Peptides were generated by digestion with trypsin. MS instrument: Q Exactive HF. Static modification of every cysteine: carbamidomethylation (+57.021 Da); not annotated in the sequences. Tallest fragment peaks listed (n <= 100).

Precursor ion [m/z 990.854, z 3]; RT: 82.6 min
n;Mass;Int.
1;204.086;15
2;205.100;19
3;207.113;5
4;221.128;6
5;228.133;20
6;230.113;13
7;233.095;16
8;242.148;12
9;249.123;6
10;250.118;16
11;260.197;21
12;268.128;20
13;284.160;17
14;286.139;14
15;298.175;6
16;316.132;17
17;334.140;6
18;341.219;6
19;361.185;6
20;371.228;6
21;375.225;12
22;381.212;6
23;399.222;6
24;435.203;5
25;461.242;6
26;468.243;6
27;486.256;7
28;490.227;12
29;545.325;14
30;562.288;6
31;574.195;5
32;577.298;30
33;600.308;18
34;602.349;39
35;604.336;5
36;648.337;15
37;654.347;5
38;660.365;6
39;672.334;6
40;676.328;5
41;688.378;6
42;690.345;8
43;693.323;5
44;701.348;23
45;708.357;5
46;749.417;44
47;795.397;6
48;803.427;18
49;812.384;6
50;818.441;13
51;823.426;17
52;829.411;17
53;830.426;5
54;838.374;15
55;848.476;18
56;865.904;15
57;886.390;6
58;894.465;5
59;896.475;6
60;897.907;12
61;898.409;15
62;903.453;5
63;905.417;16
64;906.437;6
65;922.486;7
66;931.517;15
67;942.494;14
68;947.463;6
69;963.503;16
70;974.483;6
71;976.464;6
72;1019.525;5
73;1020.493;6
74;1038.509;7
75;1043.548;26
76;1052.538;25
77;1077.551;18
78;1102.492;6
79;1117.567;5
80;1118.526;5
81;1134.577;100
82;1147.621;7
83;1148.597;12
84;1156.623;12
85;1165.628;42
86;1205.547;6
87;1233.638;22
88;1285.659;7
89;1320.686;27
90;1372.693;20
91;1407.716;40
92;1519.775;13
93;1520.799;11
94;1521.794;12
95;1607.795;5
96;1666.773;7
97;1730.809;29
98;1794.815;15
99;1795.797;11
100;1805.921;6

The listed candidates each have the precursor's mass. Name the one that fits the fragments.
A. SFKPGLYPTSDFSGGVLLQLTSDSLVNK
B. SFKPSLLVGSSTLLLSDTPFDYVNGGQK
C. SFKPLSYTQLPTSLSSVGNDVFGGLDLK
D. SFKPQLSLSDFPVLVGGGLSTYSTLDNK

C, sequence SFKPLSYTQLPTSLSSVGNDVFGGLDLK.

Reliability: high
Fragment annotation:
a2	207.113
internal GGL	228.133
y2	260.197
internal PTS-H2O	268.128
internal PTS	286.139
internal PLS	298.175
internal VFGG	361.185
y3	375.225
internal LPTS	399.222
internal PTSLS	486.256
y5	545.325
internal PLSYT	562.288
y6	602.349
b6	660.365
internal PLSYTQ	690.345
y7	749.417
y16-H2O++	795.397
b7	823.426
y8	848.476
y18-H2O++	894.465
y18++	903.453
y9	963.503
b9	1052.538
y10	1077.551
y11-NH3	1117.567
y11	1134.577
b10-H2O	1147.621
b10-NH3	1148.597
b10	1165.628
y12	1233.638
y13	1320.686
y14	1407.716
y15	1520.799
y15 isotope	1521.794
y18	1805.921